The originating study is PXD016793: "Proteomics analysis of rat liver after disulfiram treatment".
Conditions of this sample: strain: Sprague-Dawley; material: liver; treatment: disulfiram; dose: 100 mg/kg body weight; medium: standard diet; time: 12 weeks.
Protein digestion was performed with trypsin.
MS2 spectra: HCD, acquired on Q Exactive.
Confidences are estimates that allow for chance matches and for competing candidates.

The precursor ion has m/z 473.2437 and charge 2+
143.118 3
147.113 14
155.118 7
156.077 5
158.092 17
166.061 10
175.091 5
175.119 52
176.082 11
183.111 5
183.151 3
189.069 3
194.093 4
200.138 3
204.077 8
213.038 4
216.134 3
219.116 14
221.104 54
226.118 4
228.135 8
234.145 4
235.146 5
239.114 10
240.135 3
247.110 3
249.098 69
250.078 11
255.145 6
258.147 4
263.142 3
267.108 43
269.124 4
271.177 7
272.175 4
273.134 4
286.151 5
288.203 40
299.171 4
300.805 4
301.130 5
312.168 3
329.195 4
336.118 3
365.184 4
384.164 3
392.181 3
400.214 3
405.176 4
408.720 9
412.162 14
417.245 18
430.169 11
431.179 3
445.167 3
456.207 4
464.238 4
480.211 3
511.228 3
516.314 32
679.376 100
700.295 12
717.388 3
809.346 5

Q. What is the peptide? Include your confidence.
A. EHYVELR
Estimated probability: 0.99

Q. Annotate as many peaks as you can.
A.
- y1-NH3, 158.092
- y1, 175.119
- a2, 239.114
- b2-H2O, 249.098
- b2, 267.108
- y2-NH3, 271.177
- int(HY-CO), 273.134
- y2, 288.203
- int(HY), 301.130
- int(YVE), 392.181
- y3-NH3, 400.214
- y6++, 408.720
- b3-H2O, 412.162
- y3, 417.245
- b3, 430.169
- precursor-H2O++, 464.238
- b4-H2O, 511.228
- y4, 516.314
- y5, 679.376

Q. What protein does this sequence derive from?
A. Nucleoside diphosphate kinase (Nme3, A6HCY6), residues 67 to 73.

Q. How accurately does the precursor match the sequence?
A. The error is +1.3 ppm relative to the theoretical m/z of 473.2431.

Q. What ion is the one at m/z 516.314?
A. Ion y4 is the peak at m/z 516.314: the last 4 residues (VELR), charge 1+.

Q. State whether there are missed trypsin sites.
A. There are none.